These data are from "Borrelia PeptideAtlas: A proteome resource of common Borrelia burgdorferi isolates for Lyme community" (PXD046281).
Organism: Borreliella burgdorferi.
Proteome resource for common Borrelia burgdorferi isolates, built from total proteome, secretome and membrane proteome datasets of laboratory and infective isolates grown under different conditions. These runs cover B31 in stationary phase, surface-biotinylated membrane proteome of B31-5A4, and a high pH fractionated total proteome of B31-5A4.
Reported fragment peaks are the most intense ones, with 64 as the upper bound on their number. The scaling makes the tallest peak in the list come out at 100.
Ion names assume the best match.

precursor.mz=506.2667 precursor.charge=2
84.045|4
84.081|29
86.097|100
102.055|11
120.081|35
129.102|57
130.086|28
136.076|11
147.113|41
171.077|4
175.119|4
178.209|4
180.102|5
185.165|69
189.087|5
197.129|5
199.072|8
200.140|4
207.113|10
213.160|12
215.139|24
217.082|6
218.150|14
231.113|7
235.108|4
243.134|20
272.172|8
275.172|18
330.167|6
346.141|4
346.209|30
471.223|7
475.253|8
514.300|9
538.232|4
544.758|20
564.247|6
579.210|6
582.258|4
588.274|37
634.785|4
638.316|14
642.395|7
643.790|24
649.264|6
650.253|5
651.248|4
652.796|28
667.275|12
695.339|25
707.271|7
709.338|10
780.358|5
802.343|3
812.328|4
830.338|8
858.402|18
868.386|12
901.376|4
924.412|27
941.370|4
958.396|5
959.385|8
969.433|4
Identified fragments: Imm-Q-NH3 at 84.05, Imm-K-NH3 at 84.08, Imm-L/I at 86.10, y1-H2O at 129.10, y1-NH3 at 130.09, y1 at 147.11, b2-H2O at 197.13, y2-H2O at 200.14, b2 at 215.14, y2 at 218.15, y5-H3PO4 at 514.30, y6-H3PO4 at 642.40, y7-NH3 at 780.36
Top hit: TLGKQVS(ph)AK 98%
Modifications: phosphorylation on S7; Molecular formula: C40H75N12O16P; Mass error: +2.7 ppm; Intensity explained: 35%; Bonds covered: 3 of 8; Measured neutral mass: 1010.519 Da